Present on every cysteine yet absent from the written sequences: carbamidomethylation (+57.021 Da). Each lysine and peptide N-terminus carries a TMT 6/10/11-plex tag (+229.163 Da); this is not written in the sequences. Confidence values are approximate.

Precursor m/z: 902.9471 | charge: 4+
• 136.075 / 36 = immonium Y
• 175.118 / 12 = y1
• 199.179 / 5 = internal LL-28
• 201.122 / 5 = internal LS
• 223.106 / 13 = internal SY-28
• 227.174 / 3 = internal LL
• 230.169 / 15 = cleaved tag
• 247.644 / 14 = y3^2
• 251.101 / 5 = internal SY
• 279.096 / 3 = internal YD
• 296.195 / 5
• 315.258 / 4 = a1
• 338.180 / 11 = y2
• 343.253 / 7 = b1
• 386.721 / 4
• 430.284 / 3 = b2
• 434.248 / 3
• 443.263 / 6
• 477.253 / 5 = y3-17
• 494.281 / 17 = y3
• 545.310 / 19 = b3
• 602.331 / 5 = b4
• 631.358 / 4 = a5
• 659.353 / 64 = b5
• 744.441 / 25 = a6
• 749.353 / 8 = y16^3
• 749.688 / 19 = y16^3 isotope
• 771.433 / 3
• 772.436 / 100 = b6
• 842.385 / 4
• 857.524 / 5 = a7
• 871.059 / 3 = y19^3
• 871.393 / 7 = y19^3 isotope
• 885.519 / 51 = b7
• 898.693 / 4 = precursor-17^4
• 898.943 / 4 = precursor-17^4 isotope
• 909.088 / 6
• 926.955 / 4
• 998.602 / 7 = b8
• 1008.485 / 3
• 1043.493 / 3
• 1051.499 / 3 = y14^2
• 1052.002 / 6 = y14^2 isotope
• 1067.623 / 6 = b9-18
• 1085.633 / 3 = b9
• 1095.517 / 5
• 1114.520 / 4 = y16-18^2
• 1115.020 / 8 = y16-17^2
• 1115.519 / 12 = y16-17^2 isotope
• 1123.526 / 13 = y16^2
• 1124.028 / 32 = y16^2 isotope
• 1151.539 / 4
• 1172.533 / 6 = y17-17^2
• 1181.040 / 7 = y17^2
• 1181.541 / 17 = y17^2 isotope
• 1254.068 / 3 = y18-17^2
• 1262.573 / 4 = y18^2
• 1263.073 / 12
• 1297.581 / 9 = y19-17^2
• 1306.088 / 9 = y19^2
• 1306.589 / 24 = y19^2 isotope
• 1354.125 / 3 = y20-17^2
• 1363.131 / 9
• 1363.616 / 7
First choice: LSDGGLLLSYDGSSYTTYM(+31.99)KEEVDRYR (confidence 75%)

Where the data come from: Sample: Mus musculus. Recorded for this sample: material: CD4+ T cell blasts; extract: streptavidin affinity purification; mixed: p110δ-AviTag vs control pull-down, unstimulated vs TCR-stimulated. Digestion was done with trypsin. Recorded with HCD fragmentation (instrument: Q Exactive Plus).